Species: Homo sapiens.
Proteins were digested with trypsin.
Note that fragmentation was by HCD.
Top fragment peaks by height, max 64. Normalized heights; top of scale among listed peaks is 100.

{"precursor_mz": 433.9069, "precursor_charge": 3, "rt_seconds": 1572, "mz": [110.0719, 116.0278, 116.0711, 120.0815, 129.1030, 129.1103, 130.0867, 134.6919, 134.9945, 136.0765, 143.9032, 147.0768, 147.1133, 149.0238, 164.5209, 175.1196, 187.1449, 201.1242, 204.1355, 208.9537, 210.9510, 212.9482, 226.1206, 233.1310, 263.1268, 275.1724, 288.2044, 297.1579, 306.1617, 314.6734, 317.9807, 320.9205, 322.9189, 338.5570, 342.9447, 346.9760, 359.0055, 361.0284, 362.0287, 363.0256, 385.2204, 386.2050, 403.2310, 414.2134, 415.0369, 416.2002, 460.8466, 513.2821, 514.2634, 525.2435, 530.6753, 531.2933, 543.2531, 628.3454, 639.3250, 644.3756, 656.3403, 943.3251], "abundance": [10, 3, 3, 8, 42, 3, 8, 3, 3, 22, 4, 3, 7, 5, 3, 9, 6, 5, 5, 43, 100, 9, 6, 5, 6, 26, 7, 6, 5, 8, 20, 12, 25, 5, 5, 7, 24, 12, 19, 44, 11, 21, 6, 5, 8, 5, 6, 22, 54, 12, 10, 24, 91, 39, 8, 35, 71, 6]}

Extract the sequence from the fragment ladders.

The precursor sits at m/z 433.9069 with charge 3+, so the neutral mass is 1298.699 Da.

Starting from water plus a proton (19.018), the y series reads from the C-terminus:
y1 147.1133: +128.0955 = K
y2 204.1355: +57.0222 = G
y3 275.1724: +71.0369 = A
y4 403.2310: +128.0586 = Q
y5 531.2933: +128.0623 = Q
y6 644.3756: +113.0823 = L/I
Delta mass, final y ion to intact peptide (MH+): 655.33 = residues left unassigned

From the N-terminus, the b series, with one proton (1.007) as its origin:
b(n) 543.2531: +542.2458 = residues left unassigned
b(n) 656.3403: +113.0872 = L/I

From these steps alone: <gap 542.2458>LLQQAGK. Each L may be isoleucine.

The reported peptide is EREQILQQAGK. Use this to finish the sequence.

542.2458 Da is EREQ, whose residues add up to 542.245.
The peptide's calculated mass is 1298.694 Da.

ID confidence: 0.99
Ion assignments: 129.1030 y1-H2O | 130.0867 y1-NH3 | 147.1133 y1 | 204.1355 y2 | 263.1268 b4-H2O(2+) | 275.1724 y3 | 385.2204 b6(2+) | 386.2050 y4-NH3 | 403.2310 y4 | 414.2134 int REQ | 513.2821 b8(2+) | 514.2634 y5-NH3 | 525.2435 b4-H2O | 531.2933 y5 | 543.2531 b4 | 628.3454 a5 | 644.3756 y6 | 656.3403 b5